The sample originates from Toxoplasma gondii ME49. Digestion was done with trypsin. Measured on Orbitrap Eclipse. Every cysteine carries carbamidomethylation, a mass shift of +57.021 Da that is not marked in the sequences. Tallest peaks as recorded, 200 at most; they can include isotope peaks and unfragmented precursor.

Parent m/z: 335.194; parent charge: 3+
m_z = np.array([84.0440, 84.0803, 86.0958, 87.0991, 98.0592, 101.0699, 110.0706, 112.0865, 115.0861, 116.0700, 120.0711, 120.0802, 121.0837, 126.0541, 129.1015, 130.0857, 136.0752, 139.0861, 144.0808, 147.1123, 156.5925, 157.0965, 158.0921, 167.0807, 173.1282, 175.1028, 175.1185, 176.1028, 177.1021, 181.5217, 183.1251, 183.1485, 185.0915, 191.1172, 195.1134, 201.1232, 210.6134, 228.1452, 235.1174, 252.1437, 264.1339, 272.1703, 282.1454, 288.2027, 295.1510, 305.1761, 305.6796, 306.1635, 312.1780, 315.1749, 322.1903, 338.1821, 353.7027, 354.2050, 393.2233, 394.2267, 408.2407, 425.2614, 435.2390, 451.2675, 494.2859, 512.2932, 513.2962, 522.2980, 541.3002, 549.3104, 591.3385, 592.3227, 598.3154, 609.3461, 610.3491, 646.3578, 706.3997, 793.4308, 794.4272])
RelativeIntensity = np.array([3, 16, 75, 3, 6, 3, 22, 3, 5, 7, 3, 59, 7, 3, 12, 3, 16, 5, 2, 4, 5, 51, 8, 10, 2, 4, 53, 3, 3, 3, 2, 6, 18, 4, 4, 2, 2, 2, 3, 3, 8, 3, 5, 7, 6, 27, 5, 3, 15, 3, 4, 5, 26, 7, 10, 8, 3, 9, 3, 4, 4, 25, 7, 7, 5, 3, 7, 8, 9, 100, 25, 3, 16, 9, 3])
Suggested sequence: LPSPPSLHR
Match confidence: 0.99
Modified residues: none | Molecular formula: C45H74N14O12 | Bond coverage: 7 of 8 | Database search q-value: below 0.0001 | Protein match: Uncharacterized protein (TGME49_240060, A0A125YYK6) | Protein positions: 826-834
Explained peaks: imm L/I (86.0958), imm L/I 13C (87.0991), imm H (110.0706), imm R-NH3 (112.0865), y2++ (156.5925), internal PS-CO (157.0965), y1-NH3 (158.0921), internal PS-H2O (167.0807), internal SL-CO (173.1282), y1 (175.1185), a2 (183.1485), internal PS (185.0915), internal PP (195.1134), internal SL (201.1232), internal PSP-H2O (264.1339), internal PSP (282.1454), y2-NH3 (295.1510), y5++ (305.1761), y5++ 13C (305.6796), y2 (312.1780), internal SLH (338.1821), y6++ (353.7027), y6++ 13C (354.2050), y3 (425.2614), y4-H2O (494.2859), y4 (512.2932), y4 13C (513.2962), y5-H2O (591.3385), y5-NH3 (592.3227), y5 (609.3461), y5 13C (610.3491), y6 (706.3997), y7 (793.4308), y7 13C (794.4272)